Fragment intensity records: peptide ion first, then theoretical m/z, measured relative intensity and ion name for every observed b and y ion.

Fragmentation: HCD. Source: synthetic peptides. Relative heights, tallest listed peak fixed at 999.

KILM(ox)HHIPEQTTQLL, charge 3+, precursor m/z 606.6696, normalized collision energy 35
132.102: 984 "y1"
242.186: 92 "b2"
245.186: 692 "y2"
320.186: 46 "b5++"
355.270: 46 "b3"
388.715: 215 "b6++"
445.257: 277 "b7++"
493.784: 61 "b8++"
558.305: 523 "b9++"
622.334: 661 "b10++"
639.365: 123 "b5"
658.852: 61 "y11++"
672.858: 261 "b11++"
723.382: 261 "b12++"
776.424: 215 "b6"
787.411: 384 "b13++"
889.508: 999 "b7"
1115.603: 77 "b9"

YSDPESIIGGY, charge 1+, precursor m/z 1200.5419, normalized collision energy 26
296.124: 70 "y3"
366.130: 40 "b3"
409.208: 170 "y4"
463.182: 10 "b4"
522.292: 80 "y5"
592.225: 100 "b5"
609.324: 80 "y6"
679.257: 170 "b6"
792.341: 999 "b7"
835.420: 350 "y8"
905.425: 709 "b8"
950.447: 50 "y9"
962.447: 180 "b9"
1019.468: 140 "b10"

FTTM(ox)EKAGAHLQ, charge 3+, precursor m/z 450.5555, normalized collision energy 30
147.076: 999 "y1"
249.123: 240 "b2"
260.160: 320 "y2"
397.219: 100 "y3"
427.230: 90 "y8++"
500.748: 260 "y9++"
525.278: 190 "y5"
551.271: 809 "y10++"
596.315: 280 "y6"
601.795: 689 "y11++"
602.295: 450 "b11++"
724.410: 80 "y7"
853.453: 150 "y8"

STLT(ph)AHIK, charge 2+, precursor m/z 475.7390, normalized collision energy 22
147.113: 340 "y1"
189.087: 789 "b2"
260.197: 190 "y2"
302.171: 40 "b3"
381.699: 480 "y6++"
397.256: 160 "y3"
432.223: 430 "y7++"
468.293: 260 "y4"
649.307: 450 "y5"
691.281: 160 "b6"
762.391: 999 "y6"
804.365: 270 "b7"
863.439: 40 "y7"

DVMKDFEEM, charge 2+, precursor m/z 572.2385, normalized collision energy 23
150.058: 729 "y1"
215.103: 480 "b2"
279.101: 220 "y2"
346.143: 50 "b3"
408.144: 30 "y3"
433.192: 50 "b7++"
465.191: 70 "y7++"
497.713: 80 "b8++"
589.265: 60 "b5"
670.239: 30 "y5"
736.333: 100 "b6"
798.334: 210 "y6"
865.376: 669 "b7"
929.374: 999 "y7"
994.419: 689 "b8"

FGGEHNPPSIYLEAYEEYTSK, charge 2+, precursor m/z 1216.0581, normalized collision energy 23
234.145: 40 "y2"
335.193: 50 "y3"
498.256: 70 "y4"
528.220: 130 "b5"
627.298: 50 "y5"
642.263: 999 "b6"
739.316: 80 "b7"
756.341: 60 "y6"
919.404: 60 "y7"
990.441: 60 "y8"
1020.981: 100 "y17++"
1036.485: 50 "b10"
1114.013: 60 "y19++"
1143.005: 50 "b20++"
1199.548: 60 "b11"
1232.568: 70 "y10"
1395.631: 80 "y11"
1441.675: 60 "b13"
1512.712: 30 "b14"
1692.800: 30 "y14"
1789.853: 450 "y15"
1804.818: 30 "b16"
1903.896: 40 "y16"

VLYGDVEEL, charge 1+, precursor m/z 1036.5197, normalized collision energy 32
132.102: 170 "y1"
213.160: 959 "b2"
261.145: 110 "y2"
376.223: 190 "b3"
433.245: 120 "b4"
548.271: 999 "b5"
647.340: 250 "b6"
776.383: 150 "b7"
824.367: 120 "y7"
905.425: 70 "b8"
937.451: 30 "y8"